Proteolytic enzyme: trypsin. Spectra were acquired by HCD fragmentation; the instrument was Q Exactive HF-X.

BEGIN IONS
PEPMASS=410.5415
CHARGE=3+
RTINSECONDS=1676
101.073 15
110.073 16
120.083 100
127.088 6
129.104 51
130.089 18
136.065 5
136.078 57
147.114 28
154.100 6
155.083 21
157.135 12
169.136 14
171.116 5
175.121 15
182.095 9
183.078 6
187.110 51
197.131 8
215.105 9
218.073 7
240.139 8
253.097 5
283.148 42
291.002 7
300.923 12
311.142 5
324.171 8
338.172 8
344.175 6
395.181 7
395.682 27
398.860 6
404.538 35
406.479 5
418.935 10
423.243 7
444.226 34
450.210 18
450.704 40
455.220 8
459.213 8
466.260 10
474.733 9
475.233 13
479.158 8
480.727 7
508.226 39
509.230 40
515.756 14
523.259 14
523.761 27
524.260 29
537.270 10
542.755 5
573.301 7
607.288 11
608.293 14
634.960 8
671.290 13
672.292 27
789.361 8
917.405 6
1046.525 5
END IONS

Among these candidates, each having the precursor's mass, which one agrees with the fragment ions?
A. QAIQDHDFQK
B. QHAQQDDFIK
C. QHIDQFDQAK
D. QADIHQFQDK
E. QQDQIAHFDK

A fits best.

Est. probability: 99%
Peak assignments:
147.114 → y1 +K
537.270 → y4 +DFQ
789.361 → y6 +DH
395.181 → y6^2+
917.405 → y7 +Q
459.213 → y7^2+
515.756 → y8^2+ +I
344.175 → y8^3+
129.104 → y1-H2O
130.089 → y1-NH3
450.210 → y7-H2O^2+
450.704 → y7-NH3^2+
542.755 → y9-NH3^2+
182.095 → b2-H2O
183.078 → b2-NH3
423.243 → b4-H2O
338.172 → b6-H2O^2+
395.682 → b7-H2O^2+
101.073 → a1
404.538 → precursor-H2O^3+
110.073 → Imm-H
120.083 → Imm-F